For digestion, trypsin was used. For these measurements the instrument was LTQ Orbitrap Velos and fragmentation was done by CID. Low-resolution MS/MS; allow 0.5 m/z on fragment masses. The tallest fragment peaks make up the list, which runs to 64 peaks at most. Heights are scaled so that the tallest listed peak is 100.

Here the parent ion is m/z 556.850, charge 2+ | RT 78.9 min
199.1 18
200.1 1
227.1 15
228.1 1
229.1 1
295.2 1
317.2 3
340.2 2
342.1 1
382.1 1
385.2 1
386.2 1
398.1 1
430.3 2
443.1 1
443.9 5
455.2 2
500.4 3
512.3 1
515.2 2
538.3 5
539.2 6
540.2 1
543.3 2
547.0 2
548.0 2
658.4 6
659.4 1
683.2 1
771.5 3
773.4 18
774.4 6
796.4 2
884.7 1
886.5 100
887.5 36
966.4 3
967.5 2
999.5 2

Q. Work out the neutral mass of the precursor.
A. Taking the proton mass 1.00728 off the m/z and then multiplying by 2 gives 1111.685 Da.

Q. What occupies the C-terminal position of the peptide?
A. It is lysine (K).

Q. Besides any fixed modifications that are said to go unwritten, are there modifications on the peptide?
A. The answer is no.

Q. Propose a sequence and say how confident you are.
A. LILDDILGIK, near certain, 99%

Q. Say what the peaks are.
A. 886.5 = y8 | 887.5 = y8 13C | 773.4 = y7 | 199.1 = a2 | 227.1 = b2 | 774.4 = y7 13C | 658.4 = y6 | 443.9 = y8++ | 966.4 = b9 | 317.2 = y3 | 500.4 = y9++ | 796.4 = b7 | 999.5 = y9 | 340.2 = b3 | 548.0 = precursor-H2O++ | 455.2 = b4 | 967.5 = b9 13C | 430.3 = y4 | 659.4 = y6 13C

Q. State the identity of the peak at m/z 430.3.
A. Peak at m/z 430.3, assigned y4: the last 4 residues (LGIK), charge 1+.

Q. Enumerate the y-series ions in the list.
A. y3, y4, y6, y7, y8 and y9.

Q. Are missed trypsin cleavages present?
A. No.